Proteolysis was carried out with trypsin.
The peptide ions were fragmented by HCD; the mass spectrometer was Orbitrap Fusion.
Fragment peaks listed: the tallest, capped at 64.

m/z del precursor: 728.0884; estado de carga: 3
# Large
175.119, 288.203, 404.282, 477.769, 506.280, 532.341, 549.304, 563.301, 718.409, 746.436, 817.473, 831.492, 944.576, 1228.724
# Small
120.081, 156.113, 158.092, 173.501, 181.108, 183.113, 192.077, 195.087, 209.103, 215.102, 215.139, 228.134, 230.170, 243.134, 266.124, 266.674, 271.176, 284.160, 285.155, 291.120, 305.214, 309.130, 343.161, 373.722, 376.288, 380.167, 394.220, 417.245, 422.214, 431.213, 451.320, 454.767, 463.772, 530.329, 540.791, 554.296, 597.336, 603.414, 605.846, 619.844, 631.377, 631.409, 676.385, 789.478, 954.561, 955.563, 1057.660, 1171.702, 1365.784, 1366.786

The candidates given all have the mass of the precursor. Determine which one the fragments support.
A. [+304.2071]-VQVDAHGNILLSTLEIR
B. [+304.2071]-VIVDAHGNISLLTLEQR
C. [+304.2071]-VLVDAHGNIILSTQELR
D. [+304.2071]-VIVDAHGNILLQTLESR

Option A: [+304.2071]-VQVDAHGNILLSTLEIR.

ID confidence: very strong
Marked peaks: y1-NH3 = 158.092; y1 = 175.119; int AH-CO = 181.108; int HG = 195.087; int AH = 209.103; int VD = 215.102; int TL = 215.139; int QV = 228.134; int LE = 243.134; int AHG = 266.124; y2-NH3 = 271.176; int GNI = 285.155; y2 = 288.203; cleaved tag = 305.214; int HGN = 309.130; int QVD = 343.161; a1 = 376.288; int AHGN = 380.167; b1 = 404.282; y3 = 417.245; int HGNI = 422.214; int STLE = 431.213; b6++ = 477.769; b7++ = 506.280; y4 = 530.329; b2 = 532.341; b8-H2O++ = 554.296; b8++ = 563.301; a3 = 603.414; b9++ = 619.844; y5 = 631.377; b3 = 631.409; b10++ = 676.385; y6 = 718.409; b4 = 746.436; a5 = 789.478; b5 = 817.473; y7 = 831.492; y8 = 944.576; y9 = 1057.660; y10 = 1171.702; y11 = 1228.724; y12 = 1365.784; y12 M+1 = 1366.786